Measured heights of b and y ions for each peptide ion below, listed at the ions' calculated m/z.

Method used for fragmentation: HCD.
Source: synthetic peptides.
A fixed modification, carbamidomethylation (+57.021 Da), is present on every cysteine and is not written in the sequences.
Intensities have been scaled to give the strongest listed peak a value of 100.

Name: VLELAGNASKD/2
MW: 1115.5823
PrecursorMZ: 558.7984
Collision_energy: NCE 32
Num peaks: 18
134.045 2 y1+
213.160 80 b2+
262.140 18 y2+
331.659 2 y7++
342.202 43 b3+
349.172 17 y3+
388.201 2 y8++
420.209 12 y4+
455.286 4 b4+
509.264 2 y10++
526.324 1 b5+
534.252 9 y5+
591.273 56 y6+
662.310 76 y7+
768.425 1 b8+
775.394 65 y8+
904.437 100 y9+
1017.521 20 y10+

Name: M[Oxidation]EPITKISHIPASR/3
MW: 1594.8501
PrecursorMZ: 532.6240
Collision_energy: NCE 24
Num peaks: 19
175.119 4 y1+
215.624 3 y4++
277.085 25 b2+
340.696 3 y6++
384.212 2 y7++
430.241 50 y4+
440.754 1 y8++
504.801 1 y9++
527.273 15 b9++
543.325 6 y5+
555.325 6 y10++
583.816 21 b10++
611.867 2 y11++
660.393 100 y12++
680.384 2 y6+
711.376 1 b13++
724.915 2 y13++
767.416 3 y7+
1053.540 1 b9+

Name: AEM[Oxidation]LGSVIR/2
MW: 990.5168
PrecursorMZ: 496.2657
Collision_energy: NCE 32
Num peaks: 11
175.119 20 y1+
201.087 25 b2+
288.203 9 y2+
348.122 29 b3+
387.271 6 y3+
396.226 10 y7++
461.206 1 b4+
474.303 16 y4+
531.325 100 y5+
644.409 69 y6+
791.444 31 y7+

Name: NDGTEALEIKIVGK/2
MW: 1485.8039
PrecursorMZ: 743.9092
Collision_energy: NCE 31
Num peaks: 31
147.113 33 y1+
204.134 99 y2+
230.077 100 b2+
287.099 37 b3+
303.203 75 y3+
388.146 33 b4+
416.287 47 y4+
485.818 9 y9++
517.189 11 b5+
544.382 50 y5+
550.340 10 y10++
588.226 16 b6+
600.864 12 y11++
629.374 59 y12++
642.346 9 b12++
657.466 42 y6+
686.888 25 y13++
701.310 7 b7+
786.508 82 y7+
830.353 15 b8+
899.592 84 y8+
943.437 14 b9+
970.630 80 y9+
1071.532 9 b10+
1099.672 60 y10+
1184.616 29 b11+
1200.720 21 y11+
1257.741 34 y12+
1283.684 22 b12+
1340.706 4 b13+
1372.768 4 y13+

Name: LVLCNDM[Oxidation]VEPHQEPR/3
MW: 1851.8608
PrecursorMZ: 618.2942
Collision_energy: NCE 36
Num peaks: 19
175.119 7 y1+
213.160 34 b2+
272.172 53 y2+
326.244 2 b3+
333.670 6 y5++
382.196 11 y6++
401.214 8 y3+
529.273 16 y4+
569.769 4 y9++
627.283 3 y10++
666.332 10 y5+
684.304 5 y11++
763.385 100 y6+
820.861 2 y13++
892.427 27 y7+
991.496 14 y8+
1138.531 2 y9+
1253.558 2 y10+
1367.601 2 y11+

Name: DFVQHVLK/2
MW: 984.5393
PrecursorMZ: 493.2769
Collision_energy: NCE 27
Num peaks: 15
147.113 38 y1+
260.197 26 y2+
263.103 100 b2+
312.695 2 y5++
359.265 14 y3+
362.171 15 b3+
362.229 45 y6++
435.763 38 y7++
490.230 2 b4+
496.324 32 y4+
624.383 47 y5+
627.289 10 b5+
723.451 64 y6+
726.357 16 b6+
839.441 12 b7+

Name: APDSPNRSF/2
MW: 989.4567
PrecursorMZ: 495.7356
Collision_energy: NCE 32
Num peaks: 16
166.086 4 y1+
169.097 15 b2+
253.118 2 y2+
284.124 14 b3+
310.661 9 y5++
354.177 3 y6++
369.680 1 b7++
371.156 9 b4+
409.219 2 y3+
413.196 1 b8++
460.217 100 y8++
523.262 6 y4+
620.315 66 y5+
707.347 69 y6+
822.374 70 y7+
919.427 8 y8+

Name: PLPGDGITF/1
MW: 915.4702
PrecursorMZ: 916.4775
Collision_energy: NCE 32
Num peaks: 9
211.144 9 b2+
267.134 6 y2+
365.218 2 b4+
480.245 5 b5+
537.267 6 b6+
650.351 8 b7+
706.341 100 y7+
751.398 3 b8+
819.425 6 y8+

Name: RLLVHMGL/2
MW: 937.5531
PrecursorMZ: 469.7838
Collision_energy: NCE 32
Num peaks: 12
132.102 4 y1+
189.123 12 y2+
310.206 96 b5++
320.164 9 y3+
375.726 11 b6++
383.277 8 b3+
404.237 21 b7++
457.223 8 y4+
482.345 100 b4+
619.404 79 b5+
750.444 2 b6+
807.466 1 b7+

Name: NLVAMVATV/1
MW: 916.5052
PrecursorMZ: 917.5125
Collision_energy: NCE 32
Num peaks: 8
219.134 6 y2+
228.134 51 b2+
290.171 4 y3+
327.203 83 b3+
398.240 100 b4+
529.280 50 b5+
628.349 22 b6+
699.386 5 b7+

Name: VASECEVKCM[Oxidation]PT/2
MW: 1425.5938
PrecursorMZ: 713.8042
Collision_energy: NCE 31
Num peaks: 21
171.113 23 b2+
217.118 100 y2+
258.145 13 b3+
364.154 8 y3+
387.187 4 b4+
520.714 6 y8++
524.184 5 y4+
532.231 5 b9++
547.218 3 b5+
605.749 4 b10++
652.279 31 y5+
664.270 5 y11++
676.261 9 b6+
751.348 15 y6+
775.329 7 b7+
880.390 11 y7+
1040.421 31 y8+
1063.455 5 b9+
1169.464 5 y9+
1210.490 22 b10+
1256.496 10 y10+

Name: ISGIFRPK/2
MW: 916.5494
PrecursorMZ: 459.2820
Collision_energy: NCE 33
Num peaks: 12
147.113 28 y1+
201.123 18 b2+
244.166 8 y2+
258.145 7 b3+
359.224 4 y6++
400.267 4 y3+
402.740 10 y7++
547.335 33 y4+
660.419 6 y5+
674.398 3 b6+
717.441 61 y6+
804.473 100 y7+